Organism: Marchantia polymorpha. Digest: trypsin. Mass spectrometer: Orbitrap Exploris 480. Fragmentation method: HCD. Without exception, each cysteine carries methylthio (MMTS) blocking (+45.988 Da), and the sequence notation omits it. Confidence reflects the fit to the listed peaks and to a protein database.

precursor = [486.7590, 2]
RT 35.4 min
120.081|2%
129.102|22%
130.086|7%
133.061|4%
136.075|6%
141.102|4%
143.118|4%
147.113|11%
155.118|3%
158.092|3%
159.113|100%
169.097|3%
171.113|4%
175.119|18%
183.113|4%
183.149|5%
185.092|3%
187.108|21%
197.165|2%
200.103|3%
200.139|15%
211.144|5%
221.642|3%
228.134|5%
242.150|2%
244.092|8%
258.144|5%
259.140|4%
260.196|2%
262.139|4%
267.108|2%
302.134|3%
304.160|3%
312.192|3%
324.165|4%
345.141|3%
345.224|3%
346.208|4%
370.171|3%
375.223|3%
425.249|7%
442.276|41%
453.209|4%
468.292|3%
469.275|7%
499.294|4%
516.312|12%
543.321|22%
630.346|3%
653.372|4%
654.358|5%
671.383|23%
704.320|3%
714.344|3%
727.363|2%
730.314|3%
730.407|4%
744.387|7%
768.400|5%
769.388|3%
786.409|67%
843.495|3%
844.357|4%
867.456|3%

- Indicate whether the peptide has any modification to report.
  No reportable modification.

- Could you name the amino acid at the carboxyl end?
  Arginine, i.e. R.

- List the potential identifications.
  SVDQTPGLR, confident

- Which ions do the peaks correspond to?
  159.113 = a2, 786.409 = y7, 442.276 = y4, 671.383 = y6, 543.321 = y5, 187.108 = b2, 175.119 = y1, 244.092 = int(DQ), 425.249 = y4-NH3, 654.358 = y6-NH3, 768.400 = y7-H2O, 653.372 = y6-H2O, 171.113 = int(GL), 143.118 = int(GL-CO), 302.134 = b3, 169.097 = b2-H2O, 345.141 = int(DQT), 769.388 = y7-NH3, 221.642 = y4^2+, 345.224 = y3, 158.092 = y1-NH3

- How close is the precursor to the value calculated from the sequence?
  Theoretical m/z 486.7591; mass error -0.2 ppm.

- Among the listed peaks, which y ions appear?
  y1, y3, y4, y5, y6 and y7.